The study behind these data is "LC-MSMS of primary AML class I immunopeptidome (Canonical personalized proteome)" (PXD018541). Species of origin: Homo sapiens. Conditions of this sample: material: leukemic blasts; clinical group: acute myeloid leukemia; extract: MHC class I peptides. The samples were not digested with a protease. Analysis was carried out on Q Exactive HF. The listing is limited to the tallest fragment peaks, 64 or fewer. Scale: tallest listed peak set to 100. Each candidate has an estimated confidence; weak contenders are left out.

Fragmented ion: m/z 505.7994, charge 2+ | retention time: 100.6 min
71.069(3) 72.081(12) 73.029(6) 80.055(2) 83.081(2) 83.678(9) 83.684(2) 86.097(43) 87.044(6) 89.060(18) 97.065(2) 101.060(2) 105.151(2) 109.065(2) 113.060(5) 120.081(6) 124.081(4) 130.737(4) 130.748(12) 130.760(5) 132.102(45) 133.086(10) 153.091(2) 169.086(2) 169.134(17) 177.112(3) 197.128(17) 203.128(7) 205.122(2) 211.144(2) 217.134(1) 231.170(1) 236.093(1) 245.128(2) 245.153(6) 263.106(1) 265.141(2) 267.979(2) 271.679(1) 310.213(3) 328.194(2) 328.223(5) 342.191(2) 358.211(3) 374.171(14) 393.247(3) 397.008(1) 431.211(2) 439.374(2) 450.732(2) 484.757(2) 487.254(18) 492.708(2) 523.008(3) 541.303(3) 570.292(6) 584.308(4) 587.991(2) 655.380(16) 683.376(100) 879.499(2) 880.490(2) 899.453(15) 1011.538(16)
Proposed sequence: LPFEPVPVI
Confidence: very high
Also possible: -
Mods: none; Error: -0.6 ppm; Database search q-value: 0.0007; Protein match: Leucine--tRNA ligase, cytoplasmic (LARS1, Q9P2J5); Taxon: Homo sapiens; Measured neutral mass: 1009.584 Da
Marked peaks:
132.102	y(1)
231.170	y(2)
328.223	y(3)
211.144	b(2)
358.211	b(3)
487.254	b(4)
584.308	b(5)
683.376	b(6)
879.499	b(8)
310.213	y(3)-H2O
655.380	a(6)
169.134	internal PV-CO
197.128	internal PV
217.134	internal PF-CO
245.128	internal PF
374.171	internal PFE
393.247	internal PVPV
570.292	internal PFEPV
72.081	immonium V
86.097	immonium L/I
120.081	immonium F